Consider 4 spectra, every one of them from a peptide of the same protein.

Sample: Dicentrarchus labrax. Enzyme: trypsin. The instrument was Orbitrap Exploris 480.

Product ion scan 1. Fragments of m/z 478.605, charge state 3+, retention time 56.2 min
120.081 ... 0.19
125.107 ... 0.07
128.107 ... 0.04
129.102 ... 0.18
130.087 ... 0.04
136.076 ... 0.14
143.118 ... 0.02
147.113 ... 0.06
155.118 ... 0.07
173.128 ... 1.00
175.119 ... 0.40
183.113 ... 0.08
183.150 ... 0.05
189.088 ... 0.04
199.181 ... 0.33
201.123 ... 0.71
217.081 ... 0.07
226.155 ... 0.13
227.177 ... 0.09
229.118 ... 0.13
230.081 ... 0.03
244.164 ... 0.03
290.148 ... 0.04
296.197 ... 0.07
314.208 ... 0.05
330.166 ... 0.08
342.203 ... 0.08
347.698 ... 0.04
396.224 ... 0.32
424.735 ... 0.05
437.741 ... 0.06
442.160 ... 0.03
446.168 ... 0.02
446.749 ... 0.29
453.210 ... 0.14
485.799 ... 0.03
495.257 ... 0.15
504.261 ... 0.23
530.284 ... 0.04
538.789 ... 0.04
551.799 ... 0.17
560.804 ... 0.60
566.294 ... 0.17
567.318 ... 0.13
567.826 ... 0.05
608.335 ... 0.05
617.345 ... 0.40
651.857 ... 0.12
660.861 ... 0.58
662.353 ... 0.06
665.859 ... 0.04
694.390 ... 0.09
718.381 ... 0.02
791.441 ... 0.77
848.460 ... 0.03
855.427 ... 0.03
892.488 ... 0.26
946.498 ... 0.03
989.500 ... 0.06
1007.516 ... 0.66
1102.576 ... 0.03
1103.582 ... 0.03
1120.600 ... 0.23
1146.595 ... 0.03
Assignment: LSIIDTPKIYDR (0.99)
Matched peaks:
immonium Y 136.076
a2 173.128
y1 175.119
b2-H2O 183.113
int DT-CO 189.088
int II-CO 199.181
b2 201.123
int DT 217.081
int PK 226.155
int II 227.177
int ID 229.118
y2 290.148
b3-H2O 296.197
b3 314.208
int IDT 330.166
int IID 342.203
y5++ 347.698
y6++ 396.224
y7-H2O++ 437.741
y7++ 446.749
y3 453.210
y8-H2O++ 495.257
y8++ 504.261
y9-H2O++ 551.799
y9++ 560.804
y4 566.294
y10-H2O++ 608.335
y10++ 617.345
y11-H2O++ 651.857
y11++ 660.861
y5 694.390
y6 791.441
y7 892.488
y8-H2O 989.500
y8 1007.516
y9-NH3 1103.582
y9 1120.600

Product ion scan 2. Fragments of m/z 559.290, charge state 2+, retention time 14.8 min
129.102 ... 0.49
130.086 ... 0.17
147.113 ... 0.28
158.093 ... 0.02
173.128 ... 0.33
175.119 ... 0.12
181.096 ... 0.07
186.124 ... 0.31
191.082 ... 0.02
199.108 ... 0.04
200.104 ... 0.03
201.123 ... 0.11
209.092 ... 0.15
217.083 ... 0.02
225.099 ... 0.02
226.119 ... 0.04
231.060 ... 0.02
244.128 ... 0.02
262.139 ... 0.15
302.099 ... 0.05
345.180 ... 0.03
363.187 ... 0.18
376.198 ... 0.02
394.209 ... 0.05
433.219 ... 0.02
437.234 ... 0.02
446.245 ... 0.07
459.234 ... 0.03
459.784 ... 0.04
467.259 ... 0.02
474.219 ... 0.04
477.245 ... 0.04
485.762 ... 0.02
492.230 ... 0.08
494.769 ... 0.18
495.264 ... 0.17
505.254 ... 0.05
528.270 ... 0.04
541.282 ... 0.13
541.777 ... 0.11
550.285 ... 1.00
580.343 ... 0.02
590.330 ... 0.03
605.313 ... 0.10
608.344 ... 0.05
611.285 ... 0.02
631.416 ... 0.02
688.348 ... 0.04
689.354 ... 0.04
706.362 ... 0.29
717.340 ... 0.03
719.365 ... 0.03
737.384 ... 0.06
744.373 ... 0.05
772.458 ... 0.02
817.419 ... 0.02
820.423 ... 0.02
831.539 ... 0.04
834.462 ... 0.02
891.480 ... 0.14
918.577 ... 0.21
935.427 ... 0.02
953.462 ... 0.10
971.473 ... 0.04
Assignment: EPGKTLETDK (0.99)
Matched peaks:
y1-H2O 129.102
y1-NH3 130.086
y1 147.113
int GK 186.124
a2 199.108
b2-H2O 209.092
int TD 217.083
y2-H2O 244.128
y2 262.139
y3-H2O 345.180
y3 363.187
b4-H2O 394.209
y8-H2O++ 437.234
y8++ 446.245
y4-H2O 474.219
y9-H2O++ 485.762
y4 492.230
y9++ 494.769
p-H2O++ 550.285
y5 605.313
b6-H2O 608.344
y6-H2O 688.348
y6 706.362
b7-H2O 737.384
y7 834.462
y8 891.480
b9-H2O 953.462
b9 971.473

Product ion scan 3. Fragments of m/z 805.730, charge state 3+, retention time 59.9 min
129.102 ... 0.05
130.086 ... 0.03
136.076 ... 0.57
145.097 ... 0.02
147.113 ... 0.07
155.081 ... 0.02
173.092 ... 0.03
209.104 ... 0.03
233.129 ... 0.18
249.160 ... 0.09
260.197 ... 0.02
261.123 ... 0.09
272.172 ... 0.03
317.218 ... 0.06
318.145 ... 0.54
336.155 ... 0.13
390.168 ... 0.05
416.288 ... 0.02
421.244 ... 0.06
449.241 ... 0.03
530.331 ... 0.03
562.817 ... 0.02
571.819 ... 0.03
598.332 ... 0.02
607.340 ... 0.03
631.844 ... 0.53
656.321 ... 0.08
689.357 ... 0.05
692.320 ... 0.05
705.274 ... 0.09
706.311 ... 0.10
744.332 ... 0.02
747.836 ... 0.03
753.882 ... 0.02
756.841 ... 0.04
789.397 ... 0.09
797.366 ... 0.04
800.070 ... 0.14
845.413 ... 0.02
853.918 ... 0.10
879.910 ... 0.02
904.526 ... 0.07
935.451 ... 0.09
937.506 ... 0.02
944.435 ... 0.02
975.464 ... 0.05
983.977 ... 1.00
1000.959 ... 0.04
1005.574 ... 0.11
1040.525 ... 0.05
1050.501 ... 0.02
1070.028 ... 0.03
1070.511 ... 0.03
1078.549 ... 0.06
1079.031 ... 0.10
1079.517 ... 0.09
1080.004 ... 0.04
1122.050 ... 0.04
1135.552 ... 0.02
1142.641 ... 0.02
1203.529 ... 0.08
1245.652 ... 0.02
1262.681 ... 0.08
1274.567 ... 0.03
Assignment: ATYIPYEAEDPVEC(cam)LHVRPR (0.99)
Matched peaks:
immonium Y 136.076
a2 145.097
b2-H2O 155.081
b2 173.092
int PY-CO 233.129
int PY 261.123
y2 272.172
b3-H2O 318.145
b3 336.155
int PYE 390.168
a4 421.244
b4 449.241
y10++ 631.844
y11++ 689.357
int PYEAED 705.274
y12++ 753.882
y13++ 789.397
y14-NH3++ 845.413
y14++ 853.918
y15++ 935.451
y16-NH3++ 975.464
y16++ 983.977
y17++ 1040.525
y18++ 1122.050
y10-NH3 1245.652
y10 1262.681

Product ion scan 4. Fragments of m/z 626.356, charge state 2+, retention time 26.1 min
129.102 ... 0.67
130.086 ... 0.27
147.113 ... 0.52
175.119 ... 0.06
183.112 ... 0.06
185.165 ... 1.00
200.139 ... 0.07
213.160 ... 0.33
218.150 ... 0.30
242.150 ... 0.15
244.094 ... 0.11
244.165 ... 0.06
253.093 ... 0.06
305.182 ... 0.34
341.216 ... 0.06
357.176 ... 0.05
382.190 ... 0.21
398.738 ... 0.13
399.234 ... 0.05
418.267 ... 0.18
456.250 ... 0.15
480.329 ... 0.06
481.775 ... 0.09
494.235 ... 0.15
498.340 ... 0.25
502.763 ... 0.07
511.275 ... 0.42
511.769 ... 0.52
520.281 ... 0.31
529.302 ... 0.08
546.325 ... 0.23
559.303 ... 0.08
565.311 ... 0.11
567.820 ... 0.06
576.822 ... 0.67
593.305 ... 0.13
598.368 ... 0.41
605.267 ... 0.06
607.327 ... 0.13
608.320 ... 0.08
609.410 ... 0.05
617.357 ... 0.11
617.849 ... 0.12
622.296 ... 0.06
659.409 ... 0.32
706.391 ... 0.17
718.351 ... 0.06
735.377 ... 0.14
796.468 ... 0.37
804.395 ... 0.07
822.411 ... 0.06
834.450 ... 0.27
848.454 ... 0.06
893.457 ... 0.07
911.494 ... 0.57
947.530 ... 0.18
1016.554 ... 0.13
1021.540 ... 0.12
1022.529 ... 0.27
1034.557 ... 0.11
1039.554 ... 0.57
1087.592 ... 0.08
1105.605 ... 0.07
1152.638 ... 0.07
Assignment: VLQDHLQLSAK (0.99)
Matched peaks:
y1-H2O 129.102
y1-NH3 130.086
y1 147.113
a2 185.165
y2-H2O 200.139
b2 213.160
y2 218.150
int LQ 242.150
int QD 244.094
int DH 253.093
y3 305.182
b3 341.216
int LQD 357.176
y7++ 398.738
y4 418.267
b4 456.250
int LQDH 494.235
y9-H2O++ 511.275
y9-NH3++ 511.769
y9++ 520.281
y5-NH3 529.302
y5 546.325
a5 565.311
y10-H2O++ 567.820
y10++ 576.822
b5 593.305
p-H2O++ 617.357
p-NH3++ 617.849
y6 659.409
b6 706.391
y7 796.468
b7 834.450
y8 911.494
b8 947.530
b9-H2O 1016.554
y9-H2O 1021.540
y9-NH3 1022.529
b9 1034.557
y9 1039.554
b10-H2O 1087.592
b10 1105.605
y10 1152.638

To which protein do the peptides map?
Alpha-2-macroglobulin (LOC127362165, A0A8P4G730).

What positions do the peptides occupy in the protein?
VLQDHLQLSAK (323-333), LSIIDTPKIYDR (358-369), EPGKTLETDK (619-628), ATYIPYEAEDPVECLHVRPR (638-657).

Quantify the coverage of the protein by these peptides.
The protein has 1460 residues and they cover 53 of them (4%).